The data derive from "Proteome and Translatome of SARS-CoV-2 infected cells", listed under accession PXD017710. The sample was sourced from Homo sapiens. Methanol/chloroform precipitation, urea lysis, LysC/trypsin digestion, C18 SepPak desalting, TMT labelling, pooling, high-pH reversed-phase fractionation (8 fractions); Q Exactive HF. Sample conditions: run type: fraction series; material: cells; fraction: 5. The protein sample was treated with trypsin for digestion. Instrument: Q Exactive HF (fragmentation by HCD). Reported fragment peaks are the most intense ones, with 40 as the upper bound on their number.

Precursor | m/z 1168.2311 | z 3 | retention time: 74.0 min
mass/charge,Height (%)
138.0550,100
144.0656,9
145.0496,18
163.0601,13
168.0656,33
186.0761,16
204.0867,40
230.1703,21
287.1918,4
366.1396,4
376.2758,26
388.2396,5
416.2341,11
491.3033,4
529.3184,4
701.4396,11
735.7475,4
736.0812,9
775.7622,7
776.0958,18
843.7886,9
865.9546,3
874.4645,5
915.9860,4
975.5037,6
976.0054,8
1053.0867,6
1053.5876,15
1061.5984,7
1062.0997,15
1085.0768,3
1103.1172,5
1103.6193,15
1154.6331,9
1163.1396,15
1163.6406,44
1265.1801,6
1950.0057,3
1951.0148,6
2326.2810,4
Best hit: [TMT6plex]-GELN[Glycan:HexNAc2Hex6]TSIFSSRPIDK[TMT6plex] via the M+2 peak [0.90]
Theoretical neutral mass: 3499.6593 Da | Matched intensity: 72% | Source protein: Prenylcysteine oxidase 1 (PCYOX1, Q9UHG3) | Position in protein: 350-364 | Precursor neutral mass: 3501.671 Da (M+2 peak) | Order not shown by the fragments: N4-R11, P12-I13
Fragment matches: 138.0550 HexNAc fragment oxonium; 1163.6406 Y1++ M+1; 204.0867 HexNAc oxonium; 168.0656 HexNAc-2H2O oxonium; 376.2758 y(1); 230.1703 tag ion; 776.0958 Y1+++ M+1; 186.0761 HexNAc-H2O oxonium; 1062.0997 Y0++ M+1; 1163.1396 Y1++; 416.2341 b(2); 701.4396 y(4); 144.0656 HexNAc fragment oxonium; 775.7622 Y1+++; 1061.5984 Y0++; 388.2396 a(2); 529.3184 b(3); 366.1396 HexHexNAc oxonium; 491.3033 y(2); 287.1918 b(1)